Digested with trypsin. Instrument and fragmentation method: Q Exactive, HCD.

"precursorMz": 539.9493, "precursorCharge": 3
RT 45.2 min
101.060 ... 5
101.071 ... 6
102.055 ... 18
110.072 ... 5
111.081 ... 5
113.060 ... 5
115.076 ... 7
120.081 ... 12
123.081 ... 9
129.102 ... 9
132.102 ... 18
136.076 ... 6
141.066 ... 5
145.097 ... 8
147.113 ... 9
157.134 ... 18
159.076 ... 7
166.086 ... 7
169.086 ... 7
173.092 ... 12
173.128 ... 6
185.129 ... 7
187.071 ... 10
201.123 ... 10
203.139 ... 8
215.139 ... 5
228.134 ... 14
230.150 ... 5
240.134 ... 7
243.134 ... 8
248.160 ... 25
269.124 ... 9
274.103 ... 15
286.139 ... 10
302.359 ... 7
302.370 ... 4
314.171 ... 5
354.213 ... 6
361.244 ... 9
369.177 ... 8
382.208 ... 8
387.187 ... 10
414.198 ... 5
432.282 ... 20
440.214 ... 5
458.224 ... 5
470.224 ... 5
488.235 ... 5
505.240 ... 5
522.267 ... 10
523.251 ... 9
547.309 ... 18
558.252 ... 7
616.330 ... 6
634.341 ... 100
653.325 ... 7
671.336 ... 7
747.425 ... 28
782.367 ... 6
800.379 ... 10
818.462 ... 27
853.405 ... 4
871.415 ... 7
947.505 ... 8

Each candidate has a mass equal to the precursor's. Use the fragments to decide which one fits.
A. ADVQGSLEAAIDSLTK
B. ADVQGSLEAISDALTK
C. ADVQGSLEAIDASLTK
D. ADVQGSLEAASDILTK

B fits best.

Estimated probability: 99%
Assignments: y1 +K at 147.113; y2 +T at 248.160; y3 +L at 361.244; y4 +A at 432.282; y5 +D at 547.309; y6 +S at 634.341; y7 +I at 747.425; y8 +A at 818.462; y9 +E at 947.505; b2 +AD at 187.071; b3 +V at 286.139; b4 +Q at 414.198; b6 +GS at 558.252; b7 +L at 671.336; b8 +E at 800.379; b9 +A at 871.415; y1-18 at 129.102; y2-18 at 230.150; y6-18 at 616.330; b7-18 at 653.325; b8-18 at 782.367; b9-18 at 853.405; a2 at 159.076; AI-28 internal at 157.134; SL-28 internal at 173.128; AI internal at 185.129; SL internal at 201.123; LT internal at 215.139; VQ internal at 228.134; LE internal at 243.134; SDA internal at 274.103; LEA internal at 314.171; GSLE internal at 387.187; imm. Q at 101.071; imm. E at 102.055